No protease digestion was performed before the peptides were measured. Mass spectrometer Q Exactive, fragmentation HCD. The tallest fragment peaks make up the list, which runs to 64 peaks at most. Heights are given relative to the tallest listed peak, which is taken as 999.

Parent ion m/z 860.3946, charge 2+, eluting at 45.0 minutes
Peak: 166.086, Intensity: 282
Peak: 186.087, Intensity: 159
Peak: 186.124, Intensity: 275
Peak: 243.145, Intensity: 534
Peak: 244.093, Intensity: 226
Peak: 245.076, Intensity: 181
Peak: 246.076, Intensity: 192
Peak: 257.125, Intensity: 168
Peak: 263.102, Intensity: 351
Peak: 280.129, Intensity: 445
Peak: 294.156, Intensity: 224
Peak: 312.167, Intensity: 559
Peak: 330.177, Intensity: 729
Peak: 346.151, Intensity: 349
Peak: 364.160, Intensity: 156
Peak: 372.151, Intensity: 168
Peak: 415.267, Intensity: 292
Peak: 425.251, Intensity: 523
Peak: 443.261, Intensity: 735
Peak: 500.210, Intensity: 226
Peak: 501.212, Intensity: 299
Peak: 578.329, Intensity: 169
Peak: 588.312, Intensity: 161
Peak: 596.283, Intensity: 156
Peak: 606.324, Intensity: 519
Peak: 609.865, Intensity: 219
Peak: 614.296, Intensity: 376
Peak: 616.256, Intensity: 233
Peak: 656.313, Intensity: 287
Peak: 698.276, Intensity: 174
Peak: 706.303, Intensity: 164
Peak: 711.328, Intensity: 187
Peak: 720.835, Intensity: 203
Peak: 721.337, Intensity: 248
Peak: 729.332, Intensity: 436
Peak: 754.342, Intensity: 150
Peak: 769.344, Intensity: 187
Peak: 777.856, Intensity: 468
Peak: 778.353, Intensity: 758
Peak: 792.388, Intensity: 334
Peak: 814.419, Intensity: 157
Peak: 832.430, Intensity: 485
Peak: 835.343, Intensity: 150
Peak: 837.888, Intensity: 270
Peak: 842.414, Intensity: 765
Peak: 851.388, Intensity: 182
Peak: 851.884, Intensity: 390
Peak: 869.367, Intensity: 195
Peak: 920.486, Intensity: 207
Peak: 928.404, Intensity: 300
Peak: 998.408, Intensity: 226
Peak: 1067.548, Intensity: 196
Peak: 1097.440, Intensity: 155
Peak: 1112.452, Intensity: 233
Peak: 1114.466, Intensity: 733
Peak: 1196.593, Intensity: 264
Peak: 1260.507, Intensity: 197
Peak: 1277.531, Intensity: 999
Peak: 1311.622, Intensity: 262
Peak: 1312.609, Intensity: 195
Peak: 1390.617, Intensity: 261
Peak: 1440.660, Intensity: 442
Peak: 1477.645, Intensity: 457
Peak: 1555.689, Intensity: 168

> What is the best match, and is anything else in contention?
GGKSIYGEKFEDENF (prob. 0.99)

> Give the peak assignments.
y1 +F 166.086; y2 +N 280.129; y7 928.404; y9 +GE 1114.466; y10 +Y 1277.531; y11 +I 1390.617; y12 +S 1477.645; b3 +GGK 243.145; b4 +S 330.177; b5 +I 443.261; b6 +Y 606.324; b8 +GE 792.388; b9 +K 920.486; b10 +F 1067.548; b11 +E 1196.593; b12 +D 1311.622; b12^2 656.313; b13 +E 1440.660; b13^2 720.835; b14^2 +N 777.856; y2-NH3 263.102; y9-NH3 1097.440; y10-NH3 1260.507; b4-H2O 312.167; b5-H2O 425.251; b6-H2O 588.312; b14-NH3^2 769.344; a5 415.267; a6 578.329; p-H2O^2 851.388; p-NH3^2 851.884; internal GK 186.124; internal EN 244.093; internal ED 245.076; b13^2 M+1 721.337; b14^2 M+1 778.353